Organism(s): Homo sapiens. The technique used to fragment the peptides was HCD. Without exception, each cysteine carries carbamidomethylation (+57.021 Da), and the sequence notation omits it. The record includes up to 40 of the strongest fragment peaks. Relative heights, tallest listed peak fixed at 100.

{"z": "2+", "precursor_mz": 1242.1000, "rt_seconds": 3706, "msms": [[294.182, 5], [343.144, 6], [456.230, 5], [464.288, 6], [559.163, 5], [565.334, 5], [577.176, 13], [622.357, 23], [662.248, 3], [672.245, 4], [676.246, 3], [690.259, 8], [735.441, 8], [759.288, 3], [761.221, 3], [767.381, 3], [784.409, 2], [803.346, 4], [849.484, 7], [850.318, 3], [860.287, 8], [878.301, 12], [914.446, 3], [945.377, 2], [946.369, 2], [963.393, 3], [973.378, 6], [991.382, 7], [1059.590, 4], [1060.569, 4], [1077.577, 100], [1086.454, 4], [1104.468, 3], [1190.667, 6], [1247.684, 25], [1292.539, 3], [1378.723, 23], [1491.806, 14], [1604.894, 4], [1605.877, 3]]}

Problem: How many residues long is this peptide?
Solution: Number of residues: 23.

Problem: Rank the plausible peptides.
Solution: SVCGVSECIIMGIPMNIGTGLFK - 90%

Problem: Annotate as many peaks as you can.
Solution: 294.182 = y2, 464.288 = y4, 565.334 = y5, 622.357 = y6, 735.441 = y7, 849.484 = y8, 1077.577 = y10, 1190.667 = y11, 1247.684 = y12, 1378.723 = y13, 1491.806 = y14, 1604.894 = y15, 343.144 = PMN internal, 456.230 = IPMN internal

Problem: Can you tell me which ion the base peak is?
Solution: You are looking at y10 at m/z 1077.577, which corresponds to the last 10 residues (PMNIGTGLFK), charge 1+.

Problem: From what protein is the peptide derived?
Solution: DNA-directed RNA polymerase III subunit RPC1 (POLR3A, O14802), residues 1339 to 1361.